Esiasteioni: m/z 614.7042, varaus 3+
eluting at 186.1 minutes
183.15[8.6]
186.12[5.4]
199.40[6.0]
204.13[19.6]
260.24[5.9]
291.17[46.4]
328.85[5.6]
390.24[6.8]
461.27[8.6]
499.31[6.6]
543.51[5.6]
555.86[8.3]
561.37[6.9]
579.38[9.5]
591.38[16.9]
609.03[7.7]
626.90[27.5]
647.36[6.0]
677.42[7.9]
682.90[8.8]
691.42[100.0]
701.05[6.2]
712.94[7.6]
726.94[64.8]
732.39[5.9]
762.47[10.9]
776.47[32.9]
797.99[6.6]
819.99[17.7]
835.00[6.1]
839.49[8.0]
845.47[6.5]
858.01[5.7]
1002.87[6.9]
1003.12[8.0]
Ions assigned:
b12++: 691.42
b13++: 726.94
y3: 291.17
b14++: 776.47
b11++: 626.90
y2: 204.13
b15++: 819.99
b10++: 591.38
b12-NH3++: 682.90
y5: 461.27
b9++: 555.86
b16-H2O++: 839.49
precursor-NH3+++: 609.03
y4: 390.24
b8++: 499.31
y9: 845.47
y8: 732.39
y2-H2O: 186.12
Match: RIRPFLTLLAAEAVSGK
Chance of being right: 99%
Runners-up: -
Chemical formula: C84H144N24O22
Mass error: +1.1 ppm
Matched intensity: 77%
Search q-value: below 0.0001
Source protein: Isoprenyl synthetase (CT0256, Q8KFR6)
Protein positions: 51-67
Protein's organism: Chlorobaculum tepidum
Measured neutral mass: 1841.091 Da

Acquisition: The sample derives from Chlorobaculum tepidum TLS. Sample details: material: whole cell lysate; time: 20 hours post incubation. The proteins underwent trypsin digestion. The method of fragmentation was HCD.